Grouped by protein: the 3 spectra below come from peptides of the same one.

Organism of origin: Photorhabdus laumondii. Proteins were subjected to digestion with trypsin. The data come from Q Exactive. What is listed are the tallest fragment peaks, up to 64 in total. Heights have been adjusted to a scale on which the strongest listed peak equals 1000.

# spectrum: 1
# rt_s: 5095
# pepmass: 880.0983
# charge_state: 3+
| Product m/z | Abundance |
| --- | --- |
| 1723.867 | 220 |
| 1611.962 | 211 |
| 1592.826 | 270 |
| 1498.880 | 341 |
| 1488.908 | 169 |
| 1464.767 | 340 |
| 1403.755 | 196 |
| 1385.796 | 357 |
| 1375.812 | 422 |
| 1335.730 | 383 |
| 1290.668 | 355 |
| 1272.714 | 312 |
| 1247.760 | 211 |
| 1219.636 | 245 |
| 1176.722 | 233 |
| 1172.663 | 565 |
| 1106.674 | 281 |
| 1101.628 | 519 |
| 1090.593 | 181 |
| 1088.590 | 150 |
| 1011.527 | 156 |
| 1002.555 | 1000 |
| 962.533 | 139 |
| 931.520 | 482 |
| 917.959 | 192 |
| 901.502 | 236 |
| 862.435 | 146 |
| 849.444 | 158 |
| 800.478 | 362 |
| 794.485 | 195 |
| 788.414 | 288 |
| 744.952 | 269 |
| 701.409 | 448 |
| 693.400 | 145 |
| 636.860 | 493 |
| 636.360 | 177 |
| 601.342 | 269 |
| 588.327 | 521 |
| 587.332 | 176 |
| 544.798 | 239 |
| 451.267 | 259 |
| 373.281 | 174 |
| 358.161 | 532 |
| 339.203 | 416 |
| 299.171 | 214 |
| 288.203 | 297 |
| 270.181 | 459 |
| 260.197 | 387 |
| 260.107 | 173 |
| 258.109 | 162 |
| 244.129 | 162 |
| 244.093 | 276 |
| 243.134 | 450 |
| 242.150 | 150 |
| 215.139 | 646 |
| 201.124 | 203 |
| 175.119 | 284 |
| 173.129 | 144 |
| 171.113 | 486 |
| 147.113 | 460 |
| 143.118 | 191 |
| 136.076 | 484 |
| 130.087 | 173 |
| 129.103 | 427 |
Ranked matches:
- LEDAGMGLQMQEYAVAMVLHYLR, 99%
Explained peaks:
  136.076 imm Y
  143.118 int GL-CO
  171.113 int GL
  175.119 y1
  215.139 a2
  242.150 int LQ
  243.134 b2
  244.093 int DAG
  258.109 int QE
  260.107 int QM
  288.203 y2
  299.171 int GLQ
  358.161 b3
  451.267 y3
  588.327 y4
  701.409 y5
  800.478 y6
  862.435 y14++
  917.959 y15-NH3++
  931.520 y7
  1002.555 y8
  1011.527 y17++
  1101.628 y9
  1172.663 y10
  1335.730 y11
  1464.767 y12
  1592.826 y13
  1723.867 y14
Apparently also in the isolation window: AATILAEQLEAFVDLR, 2+, precursor 880.49. Ions: b3 244.129, y7 849.444, y8 962.533, y9 1090.593, y10 1219.636, y11 1290.668, y12 1403.755

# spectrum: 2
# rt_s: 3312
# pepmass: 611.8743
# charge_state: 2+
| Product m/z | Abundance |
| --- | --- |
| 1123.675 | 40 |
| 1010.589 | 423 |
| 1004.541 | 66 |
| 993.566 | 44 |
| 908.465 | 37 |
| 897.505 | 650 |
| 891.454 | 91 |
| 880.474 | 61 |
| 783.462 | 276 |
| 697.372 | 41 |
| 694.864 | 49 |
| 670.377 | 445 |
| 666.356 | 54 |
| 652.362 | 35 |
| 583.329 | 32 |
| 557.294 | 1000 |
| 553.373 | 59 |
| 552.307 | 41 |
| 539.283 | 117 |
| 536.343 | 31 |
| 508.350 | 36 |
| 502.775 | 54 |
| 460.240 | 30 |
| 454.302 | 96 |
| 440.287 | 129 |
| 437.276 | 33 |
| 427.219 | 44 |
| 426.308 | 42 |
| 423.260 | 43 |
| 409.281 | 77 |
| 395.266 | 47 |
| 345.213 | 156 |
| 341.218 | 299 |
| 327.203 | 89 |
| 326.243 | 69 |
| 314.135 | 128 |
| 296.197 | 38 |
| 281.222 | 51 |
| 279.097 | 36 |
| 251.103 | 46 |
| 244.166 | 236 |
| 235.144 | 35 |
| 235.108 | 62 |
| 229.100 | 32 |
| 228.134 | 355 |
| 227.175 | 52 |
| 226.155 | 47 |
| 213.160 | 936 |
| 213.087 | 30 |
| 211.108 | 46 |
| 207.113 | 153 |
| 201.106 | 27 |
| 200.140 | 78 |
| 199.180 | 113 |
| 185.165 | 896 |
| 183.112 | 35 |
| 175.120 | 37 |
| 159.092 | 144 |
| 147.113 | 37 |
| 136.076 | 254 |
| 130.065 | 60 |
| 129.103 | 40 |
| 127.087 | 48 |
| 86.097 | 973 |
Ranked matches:
- VLINLLPDTPK, 99%
Explained peaks:
  86.097 imm L/I
  129.103 y1-H2O
  147.113 y1
  185.165 a2
  199.180 int LI-CO
  200.140 int IN-CO
  213.087 int PD
  213.160 b2
  226.155 y2-H2O
  227.175 int LI
  228.134 int IN
  244.166 y2
  314.135 int PDT
  326.243 b3
  327.203 y3-H2O
  341.218 int LIN
  345.213 y3
  423.260 b4-NH3
  427.219 int LPDT
  440.287 b4
  454.302 int LINL
  460.240 y4
  536.343 b5-NH3
  539.283 y5-H2O
  553.373 b5
  557.294 y5
  652.362 y6-H2O
  670.377 y6
  783.462 y7
  880.474 y8-NH3
  897.505 y8
  993.566 y9-NH3
  1010.589 y9
  1123.675 y10
Apparently also in the isolation window: AYIDYVGSWGPMVLGHNHSAIR, 4+, precursor 611.56. Ions: y1 175.120, b2 235.108, y5 583.329, y6 697.372, y8 891.454, y9 1004.541

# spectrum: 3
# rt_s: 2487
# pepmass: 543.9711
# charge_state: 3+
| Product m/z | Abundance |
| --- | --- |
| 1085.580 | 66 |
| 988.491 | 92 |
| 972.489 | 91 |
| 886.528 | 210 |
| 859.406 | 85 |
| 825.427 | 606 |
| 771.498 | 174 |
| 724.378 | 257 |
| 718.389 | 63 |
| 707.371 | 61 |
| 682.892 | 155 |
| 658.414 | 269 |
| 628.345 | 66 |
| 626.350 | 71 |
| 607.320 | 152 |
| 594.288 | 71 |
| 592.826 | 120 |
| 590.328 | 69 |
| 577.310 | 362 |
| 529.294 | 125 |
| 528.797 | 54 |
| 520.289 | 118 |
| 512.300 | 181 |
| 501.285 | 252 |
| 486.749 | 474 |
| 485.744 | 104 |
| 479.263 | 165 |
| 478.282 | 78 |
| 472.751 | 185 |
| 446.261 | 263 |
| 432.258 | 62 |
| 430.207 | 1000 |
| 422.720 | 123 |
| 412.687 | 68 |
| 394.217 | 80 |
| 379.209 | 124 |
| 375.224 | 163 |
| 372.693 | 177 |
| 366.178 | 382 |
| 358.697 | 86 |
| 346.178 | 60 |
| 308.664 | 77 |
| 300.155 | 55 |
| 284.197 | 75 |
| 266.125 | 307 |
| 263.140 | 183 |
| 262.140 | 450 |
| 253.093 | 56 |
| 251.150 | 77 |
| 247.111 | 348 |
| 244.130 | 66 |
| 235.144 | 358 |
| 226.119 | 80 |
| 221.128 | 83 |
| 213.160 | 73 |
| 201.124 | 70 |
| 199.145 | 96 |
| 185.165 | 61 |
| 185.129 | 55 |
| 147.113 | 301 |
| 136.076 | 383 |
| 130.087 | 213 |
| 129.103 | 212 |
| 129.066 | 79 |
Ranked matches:
- GAHLVEHDLLVAIDK, 99%
Explained peaks:
  129.066 b2
  129.103 y1-H2O
  130.087 y1-NH3
  147.113 y1
  185.129 int AI
  185.165 int LV-CO
  213.160 int LV
  244.130 y2-H2O
  251.150 int HL
  253.093 int HD
  262.140 y2
  266.125 b3
  284.197 int LVA
  300.155 int AID
  366.178 int VEH
  372.693 b7++
  375.224 y3
  379.209 b4
  430.207 b8++
  446.261 y4
  478.282 b5
  479.263 int HLVE
  486.749 b9++
  501.285 y13+++
  512.300 y9++
  592.826 b11++
  607.320 b6
  626.350 y11++
  628.345 b12++
  658.414 y6
  682.892 y12++
  771.498 y7
  859.406 b8
  886.528 y8
  972.489 b9
  1085.580 b10
Apparently also in the isolation window: VYTFGPTFR, 2+, precursor 544.28. Ions: b2 263.140, y4 520.289, y5 577.310, y6 724.378, y7 825.427, y8 988.491

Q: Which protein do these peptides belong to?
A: Glyoxylate/hydroxypyruvate reductase A (ghrA, Q7N571).

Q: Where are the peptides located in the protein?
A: LEDAGMGLQMQEYAVAMVLHYLR (91-113), VLINLLPDTPK (194-204), GAHLVEHDLLVAIDK (229-243).

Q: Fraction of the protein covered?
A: 16% of the sequence (49 out of 313 residues).